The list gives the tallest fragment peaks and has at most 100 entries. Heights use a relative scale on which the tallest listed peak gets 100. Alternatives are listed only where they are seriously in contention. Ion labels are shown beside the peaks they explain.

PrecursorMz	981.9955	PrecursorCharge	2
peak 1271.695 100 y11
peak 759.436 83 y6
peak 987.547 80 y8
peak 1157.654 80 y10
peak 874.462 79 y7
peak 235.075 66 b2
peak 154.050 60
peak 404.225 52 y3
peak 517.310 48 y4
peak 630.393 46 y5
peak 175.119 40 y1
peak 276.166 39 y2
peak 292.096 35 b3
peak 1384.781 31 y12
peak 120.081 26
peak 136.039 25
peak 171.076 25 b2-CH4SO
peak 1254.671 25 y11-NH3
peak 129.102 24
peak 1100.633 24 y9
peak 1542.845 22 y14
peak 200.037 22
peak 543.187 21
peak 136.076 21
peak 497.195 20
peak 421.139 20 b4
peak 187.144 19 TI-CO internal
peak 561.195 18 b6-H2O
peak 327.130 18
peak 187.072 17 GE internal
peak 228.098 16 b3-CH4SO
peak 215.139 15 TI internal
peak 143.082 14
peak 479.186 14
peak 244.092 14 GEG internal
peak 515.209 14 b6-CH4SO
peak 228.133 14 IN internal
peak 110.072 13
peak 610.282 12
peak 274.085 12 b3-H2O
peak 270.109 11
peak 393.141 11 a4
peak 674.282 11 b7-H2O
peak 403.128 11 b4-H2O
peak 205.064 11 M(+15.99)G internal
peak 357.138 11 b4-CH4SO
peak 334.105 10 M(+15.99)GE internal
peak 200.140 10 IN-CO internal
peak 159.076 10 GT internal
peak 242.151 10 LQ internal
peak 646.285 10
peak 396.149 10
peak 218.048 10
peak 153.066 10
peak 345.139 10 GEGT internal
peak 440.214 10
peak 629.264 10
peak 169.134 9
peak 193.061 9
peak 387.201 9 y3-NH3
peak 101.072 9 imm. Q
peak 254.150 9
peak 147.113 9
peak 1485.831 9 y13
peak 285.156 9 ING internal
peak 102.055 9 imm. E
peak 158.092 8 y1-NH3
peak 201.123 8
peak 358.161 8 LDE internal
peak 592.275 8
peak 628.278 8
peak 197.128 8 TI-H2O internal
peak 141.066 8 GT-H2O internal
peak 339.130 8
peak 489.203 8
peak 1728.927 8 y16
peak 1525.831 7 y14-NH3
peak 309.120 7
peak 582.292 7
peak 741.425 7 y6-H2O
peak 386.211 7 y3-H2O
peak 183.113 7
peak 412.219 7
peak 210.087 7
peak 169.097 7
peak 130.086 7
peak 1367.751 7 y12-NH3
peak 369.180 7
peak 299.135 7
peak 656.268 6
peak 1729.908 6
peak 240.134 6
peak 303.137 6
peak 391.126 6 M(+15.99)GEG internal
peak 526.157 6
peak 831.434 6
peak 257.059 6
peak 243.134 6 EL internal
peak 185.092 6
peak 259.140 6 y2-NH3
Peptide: SM(+15.99)GEGTINGLLDELLQTR (almost certain, 99%)
Error: +1.9 ppm; Intensity explained: 70%; Cleavages seen: 16 of 17; Neutral mass: 1961.976 Da

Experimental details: Biological source: Homo sapiens. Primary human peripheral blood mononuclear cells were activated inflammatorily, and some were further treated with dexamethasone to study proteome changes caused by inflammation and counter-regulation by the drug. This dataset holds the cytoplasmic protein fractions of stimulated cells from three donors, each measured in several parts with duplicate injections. Conditions of this sample: material: peripheral blood mononuclear cells; treatment: inflammatory stimulation; extract: cytoplasmic protein fraction; method: Q Exactive, shotgun LC-MS/MS. The peptide ions were fragmented by HCD.